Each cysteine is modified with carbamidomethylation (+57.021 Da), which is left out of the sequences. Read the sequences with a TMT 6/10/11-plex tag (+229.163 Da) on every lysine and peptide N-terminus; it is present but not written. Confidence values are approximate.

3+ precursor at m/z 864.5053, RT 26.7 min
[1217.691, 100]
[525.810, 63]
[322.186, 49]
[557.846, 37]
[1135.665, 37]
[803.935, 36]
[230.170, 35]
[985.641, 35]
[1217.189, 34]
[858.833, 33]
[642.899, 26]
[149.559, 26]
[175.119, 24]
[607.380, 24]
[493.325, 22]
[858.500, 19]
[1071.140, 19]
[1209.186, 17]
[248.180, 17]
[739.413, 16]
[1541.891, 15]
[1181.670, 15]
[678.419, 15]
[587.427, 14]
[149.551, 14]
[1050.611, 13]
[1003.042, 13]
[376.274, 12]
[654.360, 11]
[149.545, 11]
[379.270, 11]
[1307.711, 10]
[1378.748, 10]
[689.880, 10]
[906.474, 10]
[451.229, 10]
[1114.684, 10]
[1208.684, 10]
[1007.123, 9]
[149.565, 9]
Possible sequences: {"KAVIDEVAAADKLEEFR": 0.99}
Share of listed intensity explained: 70%
Backbone bonds with an ion: 11 of 16
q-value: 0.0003
Protein: Probable Xaa-Pro aminopeptidase P (CTHT_0022480, G0S4E0)
Residues: 450-466
Neutral mass: 2590.494 Da
Stretches of unproven order: A2-V3, I4-D5, A10-D11, K12-E14
Interpreted peaks: 175.119 (y1); 230.170 (cleaved tag); 322.186 (y2); 379.270 (b3^2); 451.229 (y3); 493.325 (b5^2); 525.810 (y6^2); 557.846 (b6^2); 587.427 (b1); 607.380 (b7^2); 642.899 (b8^2); 654.360 (y9^2); 678.419 (b9^2); 689.880 (y10^2); 739.413 (y11^2); 803.935 (y12^2); 858.500 (precursor-H2O^3); 858.833 (precursor-NH3^3); 985.641 (b5); 1003.042 (y16^2); 1050.611 (y6); 1071.140 (b14^2); 1114.684 (b6); 1135.665 (b15^2); 1209.186 (b16^2); 1307.711 (y9); 1378.748 (y10); 1541.891 (b11)

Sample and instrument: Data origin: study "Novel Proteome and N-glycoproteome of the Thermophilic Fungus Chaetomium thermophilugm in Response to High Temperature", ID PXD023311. The sample material stems from Thermochaetoides thermophila. Experimental condition: strain: CGMCC 3.17990; material: mycelium; medium: CCM medium; time: 3 days growth; temperature: 30, 50 and 55 °C mixed in one TMT set; fraction: 1. Cleavage enzyme: trypsin. The fragmentation method was HCD, and the measurements were made on Q Exactive Plus.